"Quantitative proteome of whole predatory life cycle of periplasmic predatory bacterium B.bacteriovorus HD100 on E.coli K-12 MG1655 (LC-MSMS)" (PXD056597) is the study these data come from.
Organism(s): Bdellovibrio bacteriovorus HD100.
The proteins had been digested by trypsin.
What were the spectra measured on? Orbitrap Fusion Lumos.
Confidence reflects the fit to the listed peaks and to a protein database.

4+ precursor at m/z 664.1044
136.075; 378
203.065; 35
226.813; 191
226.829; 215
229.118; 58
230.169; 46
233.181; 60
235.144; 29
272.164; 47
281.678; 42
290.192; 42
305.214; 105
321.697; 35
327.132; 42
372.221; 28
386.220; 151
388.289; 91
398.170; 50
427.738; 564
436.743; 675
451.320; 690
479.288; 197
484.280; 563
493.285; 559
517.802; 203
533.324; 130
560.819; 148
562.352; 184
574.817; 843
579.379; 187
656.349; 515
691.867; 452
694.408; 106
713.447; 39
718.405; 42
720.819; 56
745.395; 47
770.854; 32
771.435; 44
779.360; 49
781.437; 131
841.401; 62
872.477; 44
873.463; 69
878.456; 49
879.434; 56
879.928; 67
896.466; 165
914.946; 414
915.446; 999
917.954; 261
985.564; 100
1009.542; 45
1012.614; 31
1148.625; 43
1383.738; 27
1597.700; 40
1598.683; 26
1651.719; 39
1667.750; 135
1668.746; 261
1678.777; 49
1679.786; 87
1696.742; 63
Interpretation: (tmtpro)-THVETIYYAYVLDSDQK(tmtpro)
Assignment confidence: 99%
Close rivals: -
Chemical formula: C109[13C]14H187N23[15N]4O37; Error: -1.8 ppm; Share of listed intensity explained: 62%; Cleavages seen: 14 of 16; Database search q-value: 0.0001; Protein's organism: Bdellovibrio bacteriovorus
Peak assignments: {"451.320": "y1", "579.379": "y2", "290.192": "y2 2+", "694.408": "y3", "781.437": "y4", "896.466": "y5", "1009.542": "y6", "272.164": "b2 2+", "321.697": "b3 2+", "771.435": "b4", "386.220": "b4 2+", "872.477": "b5", "436.743": "b5 2+", "985.564": "b6", "493.285": "b6 2+", "1148.625": "b7", "574.817": "b7 2+", "656.349": "b8 2+", "691.867": "b9 2+", "562.352": "y2-NH3", "281.678": "y2-NH3 2+", "878.456": "y5-H2O", "879.434": "y5-NH3", "427.738": "b5-H2O 2+", "484.280": "b6-H2O 2+", "203.065": "internal DS", "229.118": "internal VE", "327.132": "internal YY", "398.170": "internal YYA", "136.075": "Imm-Y", "305.214": "cleaved tag"}